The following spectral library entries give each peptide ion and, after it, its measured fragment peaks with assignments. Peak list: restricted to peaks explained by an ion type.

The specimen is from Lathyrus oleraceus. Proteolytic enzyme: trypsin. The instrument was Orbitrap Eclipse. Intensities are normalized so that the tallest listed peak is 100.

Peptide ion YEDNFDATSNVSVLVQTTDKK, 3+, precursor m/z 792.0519
120.081: 53 imm. F
129.102: 15 y1-H2O
136.075: 100 imm. Y
147.113: 11 y1
228.134: 7 int(VQ)
230.077: 10 int(DN)
265.118: 66 a2
275.207: 20 y2
293.113: 36 b2
334.139: 10 int(FDA)
408.141: 16 b3
430.229: 72 int(VQTT)
491.283: 8 y4
522.184: 8 b4
592.328: 20 y5
669.251: 8 b5
702.376: 8 y6-H2O
703.359: 13 y6-NH3
709.891: 10 y13^2
720.383: 31 y6
760.416: 13 y14^2
795.938: 18 y15^2
819.453: 47 y7
853.448: 34 y16^2
926.984: 13 y17^2
932.537: 54 y8
1031.604: 24 y9
1033.002: 8 y19-NH3^2
1041.514: 22 y19^2
1118.636: 85 y10
1217.703: 16 y11
1331.747: 15 y12
1418.774: 16 y13
1519.818: 12 y14
Confidence in the match: 0.99

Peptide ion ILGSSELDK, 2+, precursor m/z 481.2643
84.044: 3 imm. E-H2O
84.080: 9 imm. K-NH3
86.096: 90 imm. L/I
129.102: 11 y1-H2O
130.086: 4 y1-NH3
143.118: 4 int(LG-CO)
147.113: 6 y1
171.113: 3 int(LG)
199.180: 57 a2
227.175: 12 b2
262.140: 11 y2
361.136: 5 int(GSSE)
375.224: 10 y3
504.268: 4 y4
591.298: 6 y5
678.331: 7 y6
717.340: 5 y7-H2O
735.352: 100 y7
848.435: 33 y8
Confidence in the match: 0.99

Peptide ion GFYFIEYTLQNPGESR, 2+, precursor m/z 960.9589
120.081: 19 imm. F
136.075: 78 imm. Y
262.153: 30 y2
368.161: 57 b3
390.201: 22 int(FIE)
487.237: 12 a4
515.231: 16 b4
528.241: 13 y5-NH3
545.269: 61 y5
659.313: 52 y6
787.372: 44 y7
900.453: 43 y8
1001.503: 60 y9
1164.569: 49 y10
1293.609: 64 y11
1294.612: 100 y11+i
1406.696: 25 y12
Confidence in the match: 0.99

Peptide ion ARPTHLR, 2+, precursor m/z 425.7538
86.096: 8 imm. L/I
110.071: 7 imm. H
112.087: 3 imm. R-NH3
157.109: 2 y1-H2O
158.092: 4 y1-NH3
175.119: 48 y1
211.119: 72 b2-NH3
228.146: 24 b2
251.150: 1 int(HL)
271.177: 5 y2-NH3
282.157: 11 b5^2
288.203: 5 y2
303.179: 2 y5-H2O^2
312.185: 26 y5^2
318.156: 2 int(PTH-H2O)
336.167: 4 int(PTH)
338.699: 4 b6^2
381.723: 10 y6-NH3^2
390.235: 5 y6^2
408.235: 5 b4-H2O
416.749: 7 prec-H2O^2
417.241: 23 prec-NH3^2
449.251: 3 int(PTHL)
509.283: 1 y4-NH3
526.310: 8 y4
535.310: 7 a5
563.306: 24 b5
605.352: 6 y5-H2O
606.336: 7 y5-NH3
623.362: 100 y5
648.394: 22 a6
676.388: 12 b6
Confidence in the match: 0.98

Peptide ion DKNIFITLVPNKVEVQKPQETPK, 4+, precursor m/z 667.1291
120.080: 14 imm. F
129.102: 53 y1-H2O
212.103: 7 int(PN)
226.119: 13 b2-H2O
244.129: 8 b2
244.166: 16 y2
340.199: 11 int(PNK)
345.214: 8 y3
375.204: 7 int(NIF)
439.268: 11 int(VPNK)
471.257: 11 b4
541.303: 19 y14^3
618.322: 8 b5
699.368: 40 y6
705.903: 7 y12^2
706.401: 9 y12^2+i
731.408: 12 b6
762.921: 8 y13^2
802.947: 11 y14-NH3^2
811.451: 100 y14^2
814.445: 15 b7-H2O
827.453: 11 y7
832.452: 19 b7
860.981: 13 y15^2
917.529: 10 y16^2
945.538: 47 b8
968.051: 16 y17^2
1054.584: 8 y9
1183.631: 14 y10
1282.692: 10 y11
Confidence in the match: 0.99

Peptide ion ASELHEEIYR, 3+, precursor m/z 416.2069
102.055: 4 imm. E
110.071: 50 imm. H
131.081: 10 a2
136.076: 9 imm. Y
158.092: 6 y1-NH3
159.076: 6 b2
175.119: 30 y1
189.087: 15 int(SE-CO)
199.072: 4 int(SE-H2O)
215.139: 12 int(EL-CO)
217.082: 20 int(SE)
223.155: 5 int(LH-CO)
239.114: 4 int(HE-CO)
243.134: 4 int(EL)
251.151: 13 int(LH)
259.093: 3 int(EE)
267.109: 10 int(HE)
321.156: 8 y2-NH3
338.183: 14 y2
362.183: 7 int(ELH-H2O)
378.142: 3 int(HEE-H2O)
380.194: 8 int(ELH)
396.152: 4 int(HEE)
423.710: 96 y6^2
451.267: 14 y3
467.228: 5 int(SELH)
480.252: 20 y7^2
509.235: 7 int(ELHE)
535.768: 14 y8-H2O^2
544.771: 4 y8^2
562.299: 3 y4-H2O
579.284: 6 y9-H2O^2
580.309: 42 y4
588.288: 21 y9^2
691.340: 10 y5-H2O
709.351: 100 y5
846.409: 52 y6
959.491: 13 y7
Confidence in the match: 0.99